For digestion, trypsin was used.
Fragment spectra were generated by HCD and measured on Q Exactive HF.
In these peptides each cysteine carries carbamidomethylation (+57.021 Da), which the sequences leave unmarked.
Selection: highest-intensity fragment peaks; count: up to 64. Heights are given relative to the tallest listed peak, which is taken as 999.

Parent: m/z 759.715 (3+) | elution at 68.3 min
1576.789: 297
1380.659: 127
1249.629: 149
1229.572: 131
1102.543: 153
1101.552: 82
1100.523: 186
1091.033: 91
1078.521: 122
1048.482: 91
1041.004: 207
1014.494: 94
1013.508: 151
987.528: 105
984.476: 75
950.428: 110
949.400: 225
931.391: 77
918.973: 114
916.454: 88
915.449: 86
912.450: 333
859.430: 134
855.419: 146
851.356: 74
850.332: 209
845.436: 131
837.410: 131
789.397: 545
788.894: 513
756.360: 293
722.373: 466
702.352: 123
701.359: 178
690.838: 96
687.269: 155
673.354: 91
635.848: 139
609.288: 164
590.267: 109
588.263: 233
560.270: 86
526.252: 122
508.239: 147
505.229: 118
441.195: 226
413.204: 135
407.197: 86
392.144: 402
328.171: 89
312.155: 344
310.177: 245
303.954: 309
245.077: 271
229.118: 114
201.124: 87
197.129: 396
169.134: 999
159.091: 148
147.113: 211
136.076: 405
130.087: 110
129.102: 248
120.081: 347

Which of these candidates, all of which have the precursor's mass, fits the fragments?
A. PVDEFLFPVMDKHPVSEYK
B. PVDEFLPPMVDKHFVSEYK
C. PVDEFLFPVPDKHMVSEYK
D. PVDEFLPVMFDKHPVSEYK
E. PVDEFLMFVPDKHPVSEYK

Choice D (PVDEFLPVMFDKHPVSEYK). How many b and y ions match? 18 for A, 14 for B, 15 for C, 21 for D and 19 for E.

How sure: 99%
Assignments: 169.134 (a2) | 789.397 (y13^2+ isotope) | 788.894 (y13^2+) | 722.373 (y6) | 136.076 (Y immonium) | 392.144 (int DEF) | 197.129 (b2) | 120.081 (F immonium) | 312.155 (b3) | 1576.789 (y13) | 245.077 (int DE) | 129.102 (y1-18) | 310.177 (y2) | 588.263 (b5) | 441.195 (b4) | 147.113 (y1) | 1041.004 (y17^2+) | 701.359 (b6) | 1102.543 (y9) | 1249.629 (y10) | 508.239 (y4-18) | 413.204 (a4) | 859.430 (y7) | 845.436 (y14^2+) | 1380.659 (y11) | 526.252 (y4) | 505.229 (int DEFL) | 918.973 (y15^2+) | 130.087 (y1-17) | 590.267 (int PVMFD) | 987.528 (y8) | 690.838 (y11^2+) | 673.354 (a6) | 328.171 (int PVM) | 560.270 (a5) | 984.476 (b17^2+)